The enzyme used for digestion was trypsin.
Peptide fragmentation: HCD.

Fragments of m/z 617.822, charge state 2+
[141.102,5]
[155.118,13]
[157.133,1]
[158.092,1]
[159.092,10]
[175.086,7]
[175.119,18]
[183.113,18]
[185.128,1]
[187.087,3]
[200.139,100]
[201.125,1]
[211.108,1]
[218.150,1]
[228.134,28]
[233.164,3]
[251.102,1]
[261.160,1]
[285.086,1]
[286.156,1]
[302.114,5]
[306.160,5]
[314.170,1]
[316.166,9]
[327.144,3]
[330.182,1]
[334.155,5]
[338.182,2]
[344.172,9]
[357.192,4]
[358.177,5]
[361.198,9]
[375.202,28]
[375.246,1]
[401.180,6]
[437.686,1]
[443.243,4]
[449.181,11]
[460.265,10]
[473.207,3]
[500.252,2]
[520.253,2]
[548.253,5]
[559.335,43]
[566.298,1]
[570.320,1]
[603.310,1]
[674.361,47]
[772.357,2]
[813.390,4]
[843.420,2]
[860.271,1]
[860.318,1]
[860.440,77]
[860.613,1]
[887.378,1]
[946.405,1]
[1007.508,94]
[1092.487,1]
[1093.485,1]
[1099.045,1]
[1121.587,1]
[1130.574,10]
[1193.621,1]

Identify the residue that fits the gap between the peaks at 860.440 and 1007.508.
The observed gap, 147.068, agrees with the residue mass of phenylalanine (F), 147.068.

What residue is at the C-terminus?
That is arginine (R).

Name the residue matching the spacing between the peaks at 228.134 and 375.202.
A difference of 147.068 is observed; it matches phenylalanine (F), residue mass 147.068.

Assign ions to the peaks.
158.092 -> y_1-NH3, 159.092 -> immonium W, 175.119 -> y_1, 200.139 -> a_2, 211.108 -> b_2-NH3, 228.134 -> b_2, 233.164 -> internal-LF-CO, 261.160 -> internal-LF, 286.156 -> internal-VW, 302.114 -> internal-WD, 306.160 -> internal-FW-CO, 314.170 -> internal-DVV, 334.155 -> internal-FW, 344.172 -> y_2-NH3, 357.192 -> b_3-H2O, 358.177 -> b_3-NH3, 361.198 -> y_2, 375.202 -> b_3, 401.180 -> internal-WDV, 443.243 -> y_3-NH3, 449.181 -> internal-FWD, 460.265 -> y_3, 500.252 -> internal-WDVV, 548.253 -> internal-FWDV, 559.335 -> y_4, 674.361 -> y_5, 843.420 -> y_6-NH3, 860.440 -> y_6, 1007.508 -> y_7

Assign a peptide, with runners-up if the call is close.
NLFWDVVWR 0.99

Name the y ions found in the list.
y1, y2, y3, y4, y5, y6 and y7.

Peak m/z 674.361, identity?
m/z 674.361 is assigned as y_5, that is, the last 5 residues (DVVWR), charge 1+.

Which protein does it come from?
Outer membrane protein assembly factor BamA (B9G79_11370, A0A1Z3N9I4, Bdellovibrio bacteriovorus), residues 635 to 643; number of other genes with the same peptide: 2.